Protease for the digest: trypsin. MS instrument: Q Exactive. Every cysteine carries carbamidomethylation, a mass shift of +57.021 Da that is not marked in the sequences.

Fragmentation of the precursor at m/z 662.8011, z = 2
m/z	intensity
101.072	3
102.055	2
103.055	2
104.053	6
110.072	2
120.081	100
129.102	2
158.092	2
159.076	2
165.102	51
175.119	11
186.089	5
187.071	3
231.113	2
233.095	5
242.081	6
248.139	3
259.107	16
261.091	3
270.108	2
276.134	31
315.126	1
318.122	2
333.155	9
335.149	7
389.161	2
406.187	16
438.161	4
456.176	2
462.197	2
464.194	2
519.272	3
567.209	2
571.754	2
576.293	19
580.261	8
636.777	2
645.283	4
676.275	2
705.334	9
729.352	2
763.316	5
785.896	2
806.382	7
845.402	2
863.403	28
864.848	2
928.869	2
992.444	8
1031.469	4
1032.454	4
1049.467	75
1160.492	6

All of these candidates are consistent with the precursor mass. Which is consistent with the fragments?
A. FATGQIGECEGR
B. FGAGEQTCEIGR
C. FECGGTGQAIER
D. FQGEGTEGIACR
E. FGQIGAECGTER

D = FQGEGTEGIACR. Number of matched b and y ions: 1 for A, 7 for B, 1 for C, 13 for D and 3 for E.

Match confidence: high, 99%
Assignments: 175.119 [y1] | 335.149 [y2] | 406.187 [y3] | 519.272 [y4] | 576.293 [y5] | 705.334 [y6] | 806.382 [y7] | 863.403 [y8] | 992.444 [y9] | 1049.467 [y10] | 276.134 [b2] | 333.155 [b3] | 462.197 [b4] | 158.092 [y1-NH3] | 318.122 [y2-NH3] | 389.161 [y3-NH3] | 1160.492 [y11-NH3] | 580.261 [y11-H2O++] | 259.107 [b2-NH3] | 248.139 [a2] | 159.076 [int GT] | 186.089 [int QG] | 187.071 [int GE] | 101.072 [Q immonium] | 102.055 [E immonium] | 120.081 [F immonium]